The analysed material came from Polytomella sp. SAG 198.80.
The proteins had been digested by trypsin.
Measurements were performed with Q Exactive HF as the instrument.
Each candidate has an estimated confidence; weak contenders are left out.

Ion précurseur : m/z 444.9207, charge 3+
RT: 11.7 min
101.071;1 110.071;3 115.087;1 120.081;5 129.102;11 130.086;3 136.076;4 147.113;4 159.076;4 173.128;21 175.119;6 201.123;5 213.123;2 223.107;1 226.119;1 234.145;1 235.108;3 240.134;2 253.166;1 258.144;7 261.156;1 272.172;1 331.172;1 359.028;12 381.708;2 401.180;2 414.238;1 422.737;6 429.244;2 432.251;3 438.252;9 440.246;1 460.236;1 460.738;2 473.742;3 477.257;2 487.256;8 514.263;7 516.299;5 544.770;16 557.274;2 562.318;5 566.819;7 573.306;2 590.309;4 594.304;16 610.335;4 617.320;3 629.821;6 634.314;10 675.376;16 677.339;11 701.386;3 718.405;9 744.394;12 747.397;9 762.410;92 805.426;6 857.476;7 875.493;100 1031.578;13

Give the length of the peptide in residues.
The peptide is 13 residues long.

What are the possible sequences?
* TVTGVLSSRPTSK [very strong, 99%]

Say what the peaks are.
- y1-18, 129.10
- y1-17, 130.09
- y1, 147.11
- TG internal, 159.08
- a2, 173.13
- b2, 201.12
- y2, 234.15
- VTG-18 internal, 240.13
- VTG internal, 258.14
- SSR internal, 331.17
- y7^2, 381.71
- y4-18, 414.24
- y8-18^2, 429.24
- y8^2, 438.25
- b5-18, 440.25
- y10^2, 516.30
- y11^2, 566.82
- y6, 675.38
- y7-18, 744.39
- y7, 762.41
- y8-18, 857.48
- y8, 875.49
- y10, 1031.58